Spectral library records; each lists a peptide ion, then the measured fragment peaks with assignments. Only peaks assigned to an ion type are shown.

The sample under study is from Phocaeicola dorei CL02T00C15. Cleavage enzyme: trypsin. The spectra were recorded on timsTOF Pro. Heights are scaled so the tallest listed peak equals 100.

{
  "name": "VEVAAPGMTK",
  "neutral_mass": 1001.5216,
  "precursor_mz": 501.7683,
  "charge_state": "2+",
  "mzs": [201.126, 229.117, 248.162, 328.189, 399.223, 515.265, 533.275, 586.301, 604.312, 675.347, 774.417, 903.460],
  "intensities": [9, 12, 9, 19, 6, 11, 100, 5, 61, 80, 88, 23],
  "label": ["a2", "b2", "y2", "b3", "b4", "y5-H2O", "y5", "y6-H2O", "y6", "y7", "y8", "y9"]
}
P(correct): 99%

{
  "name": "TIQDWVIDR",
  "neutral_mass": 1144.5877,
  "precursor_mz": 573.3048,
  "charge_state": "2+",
  "mzs": [290.148, 343.203, 403.232, 430.173, 457.231, 457.730, 458.224, 466.238, 502.297, 522.776, 529.239, 564.299, 688.376, 803.404, 913.450, 914.439, 931.460, 1044.559],
  "intensities": [9, 5, 29, 11, 16, 16, 11, 9, 30, 5, 4, 9, 37, 41, 5, 13, 100, 4],
  "label": ["y2", "b3", "y3", "internal QDW", "y7-H2O++", "y7-NH3++", "b4", "y7++", "y4", "y8++", "internal QDWV", "precursor-H2O++", "y5", "y6", "y7-H2O", "y7-NH3", "y7", "y8"]
}
P(correct): 99%

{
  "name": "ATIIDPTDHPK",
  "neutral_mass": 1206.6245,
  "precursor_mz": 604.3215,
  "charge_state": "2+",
  "mzs": [244.167, 268.165, 286.173, 371.266, 381.225, 399.258, 405.191, 443.246, 451.193, 496.250, 514.286, 518.275, 568.803, 595.305, 595.816, 676.336, 694.353, 791.367, 809.379, 922.462, 1035.549],
  "intensities": [3, 11, 3, 6, 10, 5, 4, 3, 13, 3, 4, 6, 8, 6, 6, 6, 100, 9, 66, 46, 15],
  "label": ["y2", "b3-H2O", "b3", "a4", "y3", "b4", "y7++", "internal TIID", "internal PTDH", "y4", "b5", "y9++", "y10++", "precursor-H2O++", "precursor-NH3++", "y6-H2O", "y6", "y7-H2O", "y7", "y8", "y9"]
}
P(correct): 99%

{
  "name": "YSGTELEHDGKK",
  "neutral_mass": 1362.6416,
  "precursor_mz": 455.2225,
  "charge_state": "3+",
  "mzs": [223.108, 270.109, 288.119, 332.228, 375.149, 413.718, 447.256, 449.548, 469.233, 478.243, 519.765, 528.770, 538.216, 548.274, 548.776, 557.281, 566.303, 584.313, 591.790, 592.294, 600.797, 695.349, 713.355, 826.445, 955.480],
  "intensities": [3, 6, 5, 11, 4, 3, 16, 4, 4, 13, 14, 10, 3, 9, 13, 57, 5, 19, 24, 27, 100, 4, 31, 19, 8],
  "label": ["a2", "internal GTE-H2O", "internal GTE", "y3", "internal SGTE", "y7++", "y4", "precursor-NH3+++", "y8-H2O++", "y8++", "y9-H2O++", "y9++", "b5", "y10-H2O++", "y10-NH3++", "y10++", "y5-H2O", "y5", "y11-H2O++", "y11-NH3++", "y11++", "y6-H2O", "y6", "y7", "y8"]
}
P(correct): 99%

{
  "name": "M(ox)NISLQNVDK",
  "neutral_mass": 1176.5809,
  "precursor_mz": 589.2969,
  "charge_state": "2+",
  "mzs": [262.084, 262.142, 375.173, 475.258, 557.296, 580.781, 585.294, 603.307, 716.391, 803.415, 916.503],
  "intensities": [17, 22, 26, 16, 58, 11, 10, 10, 39, 100, 24],
  "label": ["b2", "y2", "b3", "y4", "precursor-CH4SO++", "precursor-NH3++", "y5-H2O", "y5", "y6", "y7", "y8"]
}
P(correct): 99%

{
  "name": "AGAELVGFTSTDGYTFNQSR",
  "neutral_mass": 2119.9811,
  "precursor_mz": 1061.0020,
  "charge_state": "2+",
  "mzs": [262.150, 314.170, 414.234, 442.227, 504.254, 513.301, 541.299, 598.326, 651.318, 745.386, 752.368, 846.427, 1051.995, 1052.500, 1087.489],
  "intensities": [27, 19, 35, 22, 70, 38, 100, 22, 28, 38, 47, 35, 14, 27, 32],
  "label": ["y2", "internal AEL", "a5", "b5", "y4", "a6", "b6", "b7", "y5", "b8", "y6", "b9", "precursor-H2O++", "precursor-NH3++", "y9"]
}
P(correct): 99%